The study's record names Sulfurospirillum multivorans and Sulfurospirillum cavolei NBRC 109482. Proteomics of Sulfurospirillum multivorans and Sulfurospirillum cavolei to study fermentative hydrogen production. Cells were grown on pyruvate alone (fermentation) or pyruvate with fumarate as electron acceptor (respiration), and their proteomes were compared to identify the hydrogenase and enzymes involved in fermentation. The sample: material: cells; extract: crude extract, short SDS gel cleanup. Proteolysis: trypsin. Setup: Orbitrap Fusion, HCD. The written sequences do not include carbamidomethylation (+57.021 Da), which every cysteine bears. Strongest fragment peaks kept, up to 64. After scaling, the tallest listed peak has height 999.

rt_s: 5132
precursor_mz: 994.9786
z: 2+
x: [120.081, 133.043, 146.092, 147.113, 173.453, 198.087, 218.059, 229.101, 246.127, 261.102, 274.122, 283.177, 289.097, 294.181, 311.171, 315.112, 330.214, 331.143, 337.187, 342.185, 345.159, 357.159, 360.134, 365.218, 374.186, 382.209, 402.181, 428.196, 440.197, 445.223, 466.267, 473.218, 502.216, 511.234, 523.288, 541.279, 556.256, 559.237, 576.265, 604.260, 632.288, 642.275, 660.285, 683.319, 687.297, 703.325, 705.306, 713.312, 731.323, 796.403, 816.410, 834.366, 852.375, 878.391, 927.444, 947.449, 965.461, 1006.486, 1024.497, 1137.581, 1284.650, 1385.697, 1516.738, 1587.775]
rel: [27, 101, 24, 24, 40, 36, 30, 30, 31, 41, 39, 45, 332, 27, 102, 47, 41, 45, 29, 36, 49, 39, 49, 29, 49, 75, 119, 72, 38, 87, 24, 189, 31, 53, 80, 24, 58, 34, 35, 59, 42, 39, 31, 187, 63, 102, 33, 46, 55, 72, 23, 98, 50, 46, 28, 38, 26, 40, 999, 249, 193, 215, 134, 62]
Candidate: AGCLAMTFIPMICGTAFK (confident, 99%)
Modified residues: only the fixed ones
Elemental formula: C88H141N21O23S4
Theoretical neutral mass: 1987.9392 Da
Explained intensity: 78%
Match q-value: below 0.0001
Source protein: Elongation factor G (fusA, A0AA86AJA1)
Position in protein: 248-265
Residues whose order the peaks leave open: A1-C3
Marked peaks:
120.08: immonium F
133.04: immonium C(cam)
147.11: y1
218.06: internal GC
229.10: internal PM
246.13: internal CL-CO
261.10: a3
274.12: internal CL
289.10: b3
294.18: y2
331.14: internal GCL
342.19: internal IPM
345.16: internal CLA
365.22: y3
374.19: a4
402.18: b4
445.22: a5
466.27: y4
473.22: b5
502.22: internal PMIC
523.29: y5
559.24: internal PMICG
576.27: a6
604.26: b6
660.29: internal PMICGT
683.32: y6
687.30: b7-H2O
705.31: b7
796.40: y7
834.37: b8-H2O
852.38: b8
927.44: y8
947.45: b9-H2O
965.46: b9
1006.49: y9-H2O
1024.50: y9
1137.58: y10
1284.65: y11
1385.70: y12
1516.74: y13
1587.78: y14